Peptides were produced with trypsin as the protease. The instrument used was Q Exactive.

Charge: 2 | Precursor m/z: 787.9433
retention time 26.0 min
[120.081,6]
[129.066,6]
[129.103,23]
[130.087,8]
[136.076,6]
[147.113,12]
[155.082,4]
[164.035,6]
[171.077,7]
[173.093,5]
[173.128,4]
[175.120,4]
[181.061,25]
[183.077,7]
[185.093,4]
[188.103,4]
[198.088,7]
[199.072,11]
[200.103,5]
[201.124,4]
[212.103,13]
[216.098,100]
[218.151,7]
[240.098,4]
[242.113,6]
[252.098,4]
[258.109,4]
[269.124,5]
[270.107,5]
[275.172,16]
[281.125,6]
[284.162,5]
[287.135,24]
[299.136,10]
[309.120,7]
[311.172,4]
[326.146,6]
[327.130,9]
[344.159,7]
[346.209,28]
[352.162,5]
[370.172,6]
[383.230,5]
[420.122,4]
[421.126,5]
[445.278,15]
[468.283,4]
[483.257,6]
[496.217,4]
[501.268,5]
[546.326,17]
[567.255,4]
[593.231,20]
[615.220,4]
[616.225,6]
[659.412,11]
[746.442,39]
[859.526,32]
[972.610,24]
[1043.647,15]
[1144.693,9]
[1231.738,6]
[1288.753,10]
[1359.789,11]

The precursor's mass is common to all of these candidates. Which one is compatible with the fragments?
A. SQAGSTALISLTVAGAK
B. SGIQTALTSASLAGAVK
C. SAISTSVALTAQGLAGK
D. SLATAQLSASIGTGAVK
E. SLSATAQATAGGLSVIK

Option A, SQAGSTALISLTVAGAK.

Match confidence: 99%
Assignments: b2 216.098, y8 746.442, y9 859.526, y4 346.209, b3 287.135, y10 972.610, y1-H2O 129.103, y6 546.326, y3 275.172, y5 445.278, y11 1043.647, y1 147.113, b2-NH3 199.072, y15 1359.789, y7 659.412, y14 1288.753, b4-NH3 327.130, y12 1144.693, y1-NH3 130.087, y2 218.151, b4 344.159, b2-H2O 198.088, int AG 129.066, y13 1231.738, b4-H2O 326.146, int QA 200.103, int TA 173.093, b3-H2O 269.124, b3-NH3 270.107, int TA-H2O 155.082, a2 188.103, y2-NH3 201.124